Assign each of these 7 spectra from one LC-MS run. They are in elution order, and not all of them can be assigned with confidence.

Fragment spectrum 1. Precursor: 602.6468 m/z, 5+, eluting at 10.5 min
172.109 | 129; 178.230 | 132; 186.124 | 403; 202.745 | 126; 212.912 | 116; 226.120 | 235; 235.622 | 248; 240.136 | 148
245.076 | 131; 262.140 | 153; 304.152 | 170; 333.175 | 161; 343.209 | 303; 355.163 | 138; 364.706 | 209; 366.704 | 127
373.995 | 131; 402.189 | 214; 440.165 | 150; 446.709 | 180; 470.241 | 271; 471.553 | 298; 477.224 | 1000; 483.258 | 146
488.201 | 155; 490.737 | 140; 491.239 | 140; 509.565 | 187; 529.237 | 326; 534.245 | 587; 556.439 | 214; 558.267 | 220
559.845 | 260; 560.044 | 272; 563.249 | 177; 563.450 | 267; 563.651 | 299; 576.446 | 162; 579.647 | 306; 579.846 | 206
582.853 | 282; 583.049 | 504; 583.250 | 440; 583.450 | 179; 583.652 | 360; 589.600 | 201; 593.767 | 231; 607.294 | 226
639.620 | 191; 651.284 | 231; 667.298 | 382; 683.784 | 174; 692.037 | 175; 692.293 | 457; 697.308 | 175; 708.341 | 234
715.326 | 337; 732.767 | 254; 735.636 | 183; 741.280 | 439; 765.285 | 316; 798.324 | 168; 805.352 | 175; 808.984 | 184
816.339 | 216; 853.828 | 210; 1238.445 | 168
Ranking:
  KGS[Phospho]LDS[Phospho]DNDDEKDPQHSSNATHHADK isolated at M+1 - strong
Bond coverage: 12 of 25
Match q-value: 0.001
Species: Mus musculus
Peak identities:
- 186.124: b2
- 235.622: y4++
- 262.140: y2
- 304.152: y5++
- 333.175: y3
- 402.189: y11+++
- 440.165: b8-H3PO4++
- 470.241: y4
- 477.224: y13+++
- 483.258: b5-H3PO4
- 488.201: DDEK internal
- 490.737: y9++
- 491.239: y9++ M+1
- 534.245: y10++
- 558.267: y15+++
- 582.853: prec-H3PO4^5
- 583.049: prec-H3PO4^5 M+1
- 583.250: prec-H3PO4^5 M+2
- 583.450: prec-H3PO4^5 M+3
- 593.767: y11-H2O++
- 607.294: y5
- 639.620: y17+++
- 651.284: PQHSSN internal
- 708.341: y6
- 715.326: y13++
- 741.280: b13-H3PO4++
- 765.285: b7-H3PO4
- 853.828: b15-H3PO4++

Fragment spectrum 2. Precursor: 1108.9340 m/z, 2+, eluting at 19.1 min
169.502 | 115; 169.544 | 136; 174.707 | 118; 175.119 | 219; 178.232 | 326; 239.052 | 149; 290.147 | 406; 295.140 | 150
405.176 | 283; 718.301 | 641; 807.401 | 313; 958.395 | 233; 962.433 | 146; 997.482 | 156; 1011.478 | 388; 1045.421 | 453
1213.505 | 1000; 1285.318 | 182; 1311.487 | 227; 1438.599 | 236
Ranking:
  LAAGAES[Phospho]PQPASGNS[Phospho]PSEDDR isolated at M+1 - strong
Bond coverage: 5 of 20
Species: Mus musculus
Peak identities:
- 175.119: y1
- 290.147: y2
- 405.176: y3
- 718.301: y6
- 807.401: b9-H3PO4
- 958.395: y9-H3PO4
- 1045.421: y10-H3PO4
- 1213.505: y12-H3PO4
- 1311.487: y12

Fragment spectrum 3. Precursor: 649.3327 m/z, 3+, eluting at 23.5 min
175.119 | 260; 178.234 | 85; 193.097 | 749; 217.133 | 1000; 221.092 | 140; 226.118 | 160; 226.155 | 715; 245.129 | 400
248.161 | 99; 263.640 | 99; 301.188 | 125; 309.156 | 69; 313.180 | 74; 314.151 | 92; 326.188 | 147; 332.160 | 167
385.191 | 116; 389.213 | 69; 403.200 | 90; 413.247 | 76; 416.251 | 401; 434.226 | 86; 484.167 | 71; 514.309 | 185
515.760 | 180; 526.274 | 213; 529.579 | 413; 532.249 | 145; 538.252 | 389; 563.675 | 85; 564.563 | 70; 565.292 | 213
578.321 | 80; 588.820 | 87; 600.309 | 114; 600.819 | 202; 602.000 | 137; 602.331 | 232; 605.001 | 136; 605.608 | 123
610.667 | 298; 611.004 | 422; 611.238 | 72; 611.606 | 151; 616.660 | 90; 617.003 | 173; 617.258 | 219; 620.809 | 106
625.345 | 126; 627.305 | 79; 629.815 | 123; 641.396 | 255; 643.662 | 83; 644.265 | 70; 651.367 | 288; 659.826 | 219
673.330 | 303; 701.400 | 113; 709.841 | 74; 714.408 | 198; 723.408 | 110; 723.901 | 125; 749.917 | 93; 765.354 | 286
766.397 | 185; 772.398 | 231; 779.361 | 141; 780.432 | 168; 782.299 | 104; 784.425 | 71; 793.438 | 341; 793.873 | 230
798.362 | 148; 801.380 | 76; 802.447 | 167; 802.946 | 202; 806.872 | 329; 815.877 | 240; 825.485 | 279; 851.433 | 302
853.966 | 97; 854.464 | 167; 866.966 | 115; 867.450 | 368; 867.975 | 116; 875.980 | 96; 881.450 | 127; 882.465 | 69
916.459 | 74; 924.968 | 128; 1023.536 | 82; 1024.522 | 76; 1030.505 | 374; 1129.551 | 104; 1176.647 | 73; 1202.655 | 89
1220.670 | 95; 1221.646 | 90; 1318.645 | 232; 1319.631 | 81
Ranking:
  PFSAPKPQTS[Phospho]PSPKPATK - moderate
  PFSAPKPQT[Phospho]SPSPKPATK - very weak
Species: Mus musculus
Peak identities for the leading candidate:
- 217.133: a2
- 245.129: b2
- 248.161: y2
- 301.188: y3-H2O
- 314.151: b3-H2O
- 332.160: b3
- 385.191: b4-H2O
- 403.200: b4
- 413.247: y8++
- 416.251: y4
- 641.396: y6
- 643.662: prec-NH3+++
- 659.826: y12++
- 723.408: y14-H3PO4++
- 772.398: y14++
- 802.447: y16-H3PO4++
- 802.946: y16-H3PO4++ M+1
- 825.485: y8
- 851.433: y16++
- 875.980: y17-H3PO4++
- 916.459: y17-NH3++
- 924.968: y17++
- 1023.536: b10-H3PO4
- 1220.670: y12-H3PO4
- 1318.645: y12

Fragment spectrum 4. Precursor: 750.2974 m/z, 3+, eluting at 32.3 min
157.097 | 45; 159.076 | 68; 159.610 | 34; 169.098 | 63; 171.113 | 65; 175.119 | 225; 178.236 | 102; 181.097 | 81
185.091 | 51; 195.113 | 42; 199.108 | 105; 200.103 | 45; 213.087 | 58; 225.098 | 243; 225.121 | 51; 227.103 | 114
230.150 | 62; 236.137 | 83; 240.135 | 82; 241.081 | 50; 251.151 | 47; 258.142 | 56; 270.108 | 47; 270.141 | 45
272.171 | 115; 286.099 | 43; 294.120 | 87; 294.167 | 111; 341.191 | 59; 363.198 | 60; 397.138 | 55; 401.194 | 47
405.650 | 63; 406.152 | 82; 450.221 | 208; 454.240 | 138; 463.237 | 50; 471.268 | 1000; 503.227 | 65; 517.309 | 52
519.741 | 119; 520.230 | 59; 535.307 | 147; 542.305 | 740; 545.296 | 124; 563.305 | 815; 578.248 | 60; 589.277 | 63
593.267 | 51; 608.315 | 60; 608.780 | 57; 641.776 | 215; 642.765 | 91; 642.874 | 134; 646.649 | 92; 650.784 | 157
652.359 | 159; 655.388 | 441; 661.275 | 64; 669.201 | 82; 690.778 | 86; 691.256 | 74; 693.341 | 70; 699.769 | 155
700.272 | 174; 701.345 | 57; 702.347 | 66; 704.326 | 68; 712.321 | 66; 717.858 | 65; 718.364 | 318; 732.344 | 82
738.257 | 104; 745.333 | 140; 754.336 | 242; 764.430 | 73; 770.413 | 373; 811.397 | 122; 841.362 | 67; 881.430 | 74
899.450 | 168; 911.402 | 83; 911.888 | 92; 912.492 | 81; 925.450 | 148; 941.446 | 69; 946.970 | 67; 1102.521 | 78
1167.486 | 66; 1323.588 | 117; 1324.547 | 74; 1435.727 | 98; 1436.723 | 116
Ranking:
  RHS[Phospho]SLPT[Phospho]ES[Phospho]DEDIAPAQR - weak
  RHSS[Phospho]LPT[Phospho]ES[Phospho]DEDIAPAQR - weak
Species: Mus musculus
Peak identities for the leading candidate:
- 175.119: y1
- 236.137: y4++
- 240.135: APA internal
- 294.167: b2
- 450.221: b4-H3PO4
- 454.240: y4-NH3
- 471.268: y4
- 542.305: y5
- 563.305: b5-H3PO4
- 655.388: y6
- 661.275: b5
- 770.413: y7
- 841.362: b7-H3PO4
- 899.450: y8

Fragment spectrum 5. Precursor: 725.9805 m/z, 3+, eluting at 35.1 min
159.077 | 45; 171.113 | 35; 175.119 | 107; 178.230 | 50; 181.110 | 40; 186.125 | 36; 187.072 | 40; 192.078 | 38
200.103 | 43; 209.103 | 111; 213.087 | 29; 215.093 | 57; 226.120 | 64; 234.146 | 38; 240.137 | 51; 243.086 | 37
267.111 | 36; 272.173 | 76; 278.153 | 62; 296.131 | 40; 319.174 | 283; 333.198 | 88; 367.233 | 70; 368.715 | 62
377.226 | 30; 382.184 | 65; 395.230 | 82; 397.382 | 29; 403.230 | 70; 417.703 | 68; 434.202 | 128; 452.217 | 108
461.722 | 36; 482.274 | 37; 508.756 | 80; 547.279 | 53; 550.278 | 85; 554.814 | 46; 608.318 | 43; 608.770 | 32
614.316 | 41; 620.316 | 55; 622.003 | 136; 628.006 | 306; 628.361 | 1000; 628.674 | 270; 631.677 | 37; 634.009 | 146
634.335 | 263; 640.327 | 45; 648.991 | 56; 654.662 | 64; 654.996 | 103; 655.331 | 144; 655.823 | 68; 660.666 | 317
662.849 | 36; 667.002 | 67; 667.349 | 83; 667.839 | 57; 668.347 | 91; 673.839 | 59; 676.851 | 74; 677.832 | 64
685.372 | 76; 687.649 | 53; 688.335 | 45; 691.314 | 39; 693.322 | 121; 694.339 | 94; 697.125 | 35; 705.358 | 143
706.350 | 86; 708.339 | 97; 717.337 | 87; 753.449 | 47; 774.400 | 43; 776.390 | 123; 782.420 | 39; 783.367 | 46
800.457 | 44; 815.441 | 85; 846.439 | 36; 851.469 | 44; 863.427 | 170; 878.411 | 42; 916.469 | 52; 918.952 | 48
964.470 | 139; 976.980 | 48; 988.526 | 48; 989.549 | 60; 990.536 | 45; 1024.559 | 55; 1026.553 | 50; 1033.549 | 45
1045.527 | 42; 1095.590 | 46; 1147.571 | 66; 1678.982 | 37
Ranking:
  LS[Phospho]RS[Phospho]RTAS[Phospho]LTSAASIDGSR - very weak
  LS[Phospho]RSRT[Phospho]AS[Phospho]LTSAASIDGSR - very weak
  LSRS[Phospho]RT[Phospho]AS[Phospho]LTSAASIDGSR - very weak
Species: Mus musculus
Peak identities for the leading candidate:
- 175.119: y1
- 319.174: y3
- 382.184: b6-H3PO4++
- 417.703: b7-H3PO4++
- 434.202: y4
- 547.279: y5
- 688.335: y7-NH3
- 693.322: prec-H3PO4+++
- 705.358: y7
- 776.390: y8
- 863.427: y9
- 964.470: y10

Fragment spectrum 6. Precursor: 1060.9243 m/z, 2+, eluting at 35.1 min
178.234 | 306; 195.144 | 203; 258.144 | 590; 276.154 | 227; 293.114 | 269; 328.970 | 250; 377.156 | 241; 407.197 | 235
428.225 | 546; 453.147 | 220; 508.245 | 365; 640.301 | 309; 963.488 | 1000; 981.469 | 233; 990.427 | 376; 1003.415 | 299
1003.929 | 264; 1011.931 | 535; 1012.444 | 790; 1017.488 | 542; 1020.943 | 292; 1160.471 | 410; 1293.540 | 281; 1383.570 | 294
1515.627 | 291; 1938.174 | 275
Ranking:
  TTRS[Phospho]PDTSAYC[Carbamidomethyl]YETMEK isolated at M+1 - strong
Bond coverage: 4 of 16
Species: Mus musculus
Peak identities:
- 258.144: y2-H2O
- 276.154: y2
- 407.197: y3
- 428.225: b4-H3PO4
- 453.147: C[Carbamidomethyl]YE internal
- 508.245: y4
- 640.301: b6-H3PO4
- 1160.471: b10

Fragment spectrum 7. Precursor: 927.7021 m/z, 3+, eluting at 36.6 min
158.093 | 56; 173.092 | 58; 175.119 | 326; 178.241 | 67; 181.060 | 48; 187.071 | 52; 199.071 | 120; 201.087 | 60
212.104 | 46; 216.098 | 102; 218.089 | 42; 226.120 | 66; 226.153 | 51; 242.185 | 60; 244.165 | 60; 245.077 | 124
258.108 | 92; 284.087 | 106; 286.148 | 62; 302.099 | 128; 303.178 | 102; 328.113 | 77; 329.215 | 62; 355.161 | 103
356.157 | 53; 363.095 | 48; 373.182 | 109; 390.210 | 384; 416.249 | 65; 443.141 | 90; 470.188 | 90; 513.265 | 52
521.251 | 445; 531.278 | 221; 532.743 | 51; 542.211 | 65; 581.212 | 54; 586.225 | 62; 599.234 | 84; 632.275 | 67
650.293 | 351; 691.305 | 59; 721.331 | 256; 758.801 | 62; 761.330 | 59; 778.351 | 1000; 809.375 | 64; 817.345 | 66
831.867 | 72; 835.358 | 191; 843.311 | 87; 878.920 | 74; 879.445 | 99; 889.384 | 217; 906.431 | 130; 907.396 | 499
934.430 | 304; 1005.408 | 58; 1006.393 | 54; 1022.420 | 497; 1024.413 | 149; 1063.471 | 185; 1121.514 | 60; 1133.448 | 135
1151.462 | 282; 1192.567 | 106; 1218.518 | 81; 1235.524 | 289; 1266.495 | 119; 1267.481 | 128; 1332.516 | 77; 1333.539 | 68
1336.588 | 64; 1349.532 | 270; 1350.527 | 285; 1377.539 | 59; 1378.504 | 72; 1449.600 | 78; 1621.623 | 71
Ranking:
  KLSSN[Deamidated]C[Carbamidomethyl]S[Phospho]GVEGDVTDEDEGAEMSQR - strong
Bond coverage: 16 of 24
Species: Mus musculus
Peak identities:
- 158.093: y1-NH3
- 173.092: AE-CO internal
- 175.119: y1
- 187.071: EG internal
- 201.087: AE internal
- 216.098: SQ internal
- 242.185: b2
- 245.077: DE internal
- 258.108: EGA internal
- 284.087: EGD-H2O internal
- 286.148: y2-NH3
- 302.099: EGD internal
- 303.178: y2
- 329.215: b3
- 363.095: SN[Deamidated]C[Carbamidomethyl] internal
- 373.182: y3-NH3
- 390.210: y3
- 416.249: b4
- 513.265: b5-H2O
- 521.251: y4
- 531.278: b5
- 632.275: y5-H2O
- 650.293: y5
- 691.305: b6
- 721.331: y6
- 761.330: y7-NH3
- 778.351: y7
- 817.345: b8-H3PO4
- 889.384: y8-H2O
- 907.396: y8
- 1022.420: y9
- 1133.448: y10-H2O
- 1151.462: y10
- 1266.495: y11
- 1349.532: y12-H2O
- 1350.527: y12-NH3
- 1621.623: y15-NH3

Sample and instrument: The biological source of the sample is Mus musculus. Digestion of the proteins employed trypsin. Precursors were fragmented using HCD; instrument: Orbitrap Fusion Lumos.